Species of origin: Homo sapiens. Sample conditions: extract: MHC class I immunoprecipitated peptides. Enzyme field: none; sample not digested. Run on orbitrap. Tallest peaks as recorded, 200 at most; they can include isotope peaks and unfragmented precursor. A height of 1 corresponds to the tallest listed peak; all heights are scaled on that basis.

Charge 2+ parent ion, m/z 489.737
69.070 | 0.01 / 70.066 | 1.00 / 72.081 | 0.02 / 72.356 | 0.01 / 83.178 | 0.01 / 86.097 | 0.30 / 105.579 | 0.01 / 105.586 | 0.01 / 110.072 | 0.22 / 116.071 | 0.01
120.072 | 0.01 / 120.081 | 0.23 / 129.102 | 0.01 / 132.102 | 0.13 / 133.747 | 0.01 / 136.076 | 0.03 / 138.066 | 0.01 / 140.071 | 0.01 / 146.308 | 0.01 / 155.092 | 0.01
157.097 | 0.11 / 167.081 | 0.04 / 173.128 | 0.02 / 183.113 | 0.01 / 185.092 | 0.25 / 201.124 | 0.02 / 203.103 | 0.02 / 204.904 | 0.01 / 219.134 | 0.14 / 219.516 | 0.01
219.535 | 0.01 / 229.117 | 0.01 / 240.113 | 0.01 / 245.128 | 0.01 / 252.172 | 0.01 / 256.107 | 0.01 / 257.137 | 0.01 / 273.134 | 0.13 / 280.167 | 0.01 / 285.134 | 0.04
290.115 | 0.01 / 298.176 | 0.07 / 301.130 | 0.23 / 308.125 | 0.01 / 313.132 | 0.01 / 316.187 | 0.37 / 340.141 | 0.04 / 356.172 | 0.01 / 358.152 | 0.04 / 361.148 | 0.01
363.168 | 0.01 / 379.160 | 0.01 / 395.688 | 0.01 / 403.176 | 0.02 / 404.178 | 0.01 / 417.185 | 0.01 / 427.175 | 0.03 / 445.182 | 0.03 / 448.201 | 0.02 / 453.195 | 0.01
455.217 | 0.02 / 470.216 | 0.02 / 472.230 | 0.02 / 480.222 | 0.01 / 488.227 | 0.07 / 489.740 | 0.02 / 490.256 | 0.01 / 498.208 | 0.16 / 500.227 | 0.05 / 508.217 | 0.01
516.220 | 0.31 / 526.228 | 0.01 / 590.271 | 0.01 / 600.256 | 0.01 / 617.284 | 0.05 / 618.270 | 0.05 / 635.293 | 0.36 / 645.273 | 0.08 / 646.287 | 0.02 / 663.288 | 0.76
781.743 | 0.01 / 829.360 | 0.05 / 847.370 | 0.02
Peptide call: HYGSAFPSI
Probability correct: 0.99
Could also be: none found
Calculated mass: 977.4607 Da | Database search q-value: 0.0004 | From protein: Transcription factor SOX-10 (SOX10, P56693) | Position in protein: 387-395 | Taxon: Homo sapiens | Precursor neutral mass: 977.459 Da | Order not shown by the fragments: H1-Y2
Ion assignments: y1 (132.102) | y2 (219.134) | y3 (316.187) | b2 (301.130) | b3 (358.152) | b4 (445.182) | b5 (516.220) | b6 (663.288) | b8 (847.370) | y2-H2O (201.124) | y3-H2O (298.176) | b3-H2O (340.141) | b4-H2O (427.175) | b5-H2O (498.208) | b6-H2O (645.273) | b8-H2O (829.360) | a2 (273.134) | a4 (417.185) | a5 (488.227) | a6 (635.293) | precursor++ (489.740) | int. PS-CO (157.097) | int. PS-H2O (167.081) | int. PS (185.092) | int. FP (245.128) | int. YGS-H2O (290.115) | int. YGS (308.125) | int. GSAF (363.168) | int. YGSA (379.160) | Imm-P (70.066) | Imm-L/I (86.097) | Imm-H (110.072) | Imm-F (120.081) | Imm-Y (136.076)